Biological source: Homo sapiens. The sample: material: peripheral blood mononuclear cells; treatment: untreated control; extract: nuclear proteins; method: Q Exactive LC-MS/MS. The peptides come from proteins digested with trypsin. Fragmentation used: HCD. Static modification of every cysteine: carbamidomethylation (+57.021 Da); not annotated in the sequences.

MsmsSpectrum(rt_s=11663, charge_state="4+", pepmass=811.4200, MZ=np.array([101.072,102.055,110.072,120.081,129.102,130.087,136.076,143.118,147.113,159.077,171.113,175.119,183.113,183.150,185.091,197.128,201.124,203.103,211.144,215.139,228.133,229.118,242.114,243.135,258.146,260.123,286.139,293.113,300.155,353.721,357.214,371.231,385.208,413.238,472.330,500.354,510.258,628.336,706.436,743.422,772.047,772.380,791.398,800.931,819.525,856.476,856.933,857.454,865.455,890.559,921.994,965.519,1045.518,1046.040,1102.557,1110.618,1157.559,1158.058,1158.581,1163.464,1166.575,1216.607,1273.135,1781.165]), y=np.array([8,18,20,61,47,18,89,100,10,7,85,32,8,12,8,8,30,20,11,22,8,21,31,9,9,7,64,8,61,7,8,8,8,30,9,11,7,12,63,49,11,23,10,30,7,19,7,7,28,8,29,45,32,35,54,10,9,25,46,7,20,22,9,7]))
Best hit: AVELLGDIVQ[Deamidated]NCSLEDSQIEKERDVILR
Estimated confidence: 75%
Alternative assignments: AVELLGDIVQNCSLEDSQIEKERDVILR with an M+1 precursor (prob. 15%); AVELLGDIVQN[Deamidated]CSLEDSQIEKERDVILR (prob. 5%)
Precursor neutral mass: 3241.651 Da
Ions assigned (first sequence): y1 175.119 | y4 500.354 | y12 2+ 743.422 | y13 2+ 800.931 | y14 2+ 865.455 | y15 2+ 921.994 | y16 2+ 965.519 | y17 2+ 1045.518 | y18 2+ 1102.557 | y20 2+ 1216.607 | y21 2+ 1273.135 | b2 171.113 | b3 300.155 | b4 413.238 | y14-NH3 2+ 856.933 | y19-H2O 2+ 1158.058 | y19-NH3 2+ 1158.581 | a2 143.118 | internal-SL-H2O 183.113 | internal-SL 201.124 | internal-EL-CO 215.139 | internal-VE 229.118 | internal-EL 243.135 | internal-EK 258.146 | internal-LGD 286.139 | internal-IEK 371.231 | internal-GDIV 385.208 | immonium Q 101.072 | immonium E 102.055